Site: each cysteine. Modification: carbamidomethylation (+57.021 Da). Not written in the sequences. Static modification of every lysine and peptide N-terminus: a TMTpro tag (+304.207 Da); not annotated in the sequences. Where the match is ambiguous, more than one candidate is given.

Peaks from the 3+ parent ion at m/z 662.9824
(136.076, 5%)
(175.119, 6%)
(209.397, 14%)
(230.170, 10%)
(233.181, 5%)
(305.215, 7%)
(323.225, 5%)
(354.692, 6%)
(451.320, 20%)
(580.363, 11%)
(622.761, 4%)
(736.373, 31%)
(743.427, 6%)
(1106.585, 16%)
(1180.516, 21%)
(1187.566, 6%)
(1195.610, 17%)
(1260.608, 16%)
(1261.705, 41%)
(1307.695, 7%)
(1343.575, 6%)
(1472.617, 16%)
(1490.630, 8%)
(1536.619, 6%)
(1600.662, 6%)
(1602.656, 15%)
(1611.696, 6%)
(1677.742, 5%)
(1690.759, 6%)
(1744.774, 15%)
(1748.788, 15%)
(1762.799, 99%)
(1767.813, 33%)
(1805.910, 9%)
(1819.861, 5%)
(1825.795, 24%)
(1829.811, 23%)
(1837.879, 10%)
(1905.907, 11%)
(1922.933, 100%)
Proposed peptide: RCDM[Oxidation]CSNYEK
Probability correct: 90%
Close rivals: none close
Modifications: oxidation on M4
Chemical formula: C68[13C]14H133N19[15N]4O27S3
Monoisotopic mass: 1985.9254 Da
Precursor mass error: -0.0 ppm
Explained intensity: 21%
Backbone bonds with an ion: 4 of 9
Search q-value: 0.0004
From protein: Rab GTPase-binding effector protein 1 (RABEP1, A0A9F2QTP4)
Location: 531-540
Taxon: Python bivittatus
Marked peaks: y(1) at 451.320 | y(2) at 580.363 | y(3) at 743.427 | b(3) at 736.373 | b(7)++ at 622.761 | b(9) at 1536.619 | y(7)-CH4SO at 1187.566 | b(7)-CH4SO at 1180.516 | b(8)-CH4SO at 1343.575 | b(9)-CH4SO at 1472.617 | imm Y at 136.076 | tag ion at 305.215

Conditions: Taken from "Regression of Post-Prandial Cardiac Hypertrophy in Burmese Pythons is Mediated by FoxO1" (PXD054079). The analysed material came from Python bivittatus. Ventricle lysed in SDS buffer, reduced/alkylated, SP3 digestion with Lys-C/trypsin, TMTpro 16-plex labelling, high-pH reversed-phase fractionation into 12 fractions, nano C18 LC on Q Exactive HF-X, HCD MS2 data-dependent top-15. Experimental condition: material: heart ventricle tissue; mixed: pooled feeding timepoints (TMT multiplex). The proteins were cleaved with trypsin. These spectra were measured on Q Exactive HF-X. The software merged each recognised isotope cluster into one peak at charge 1.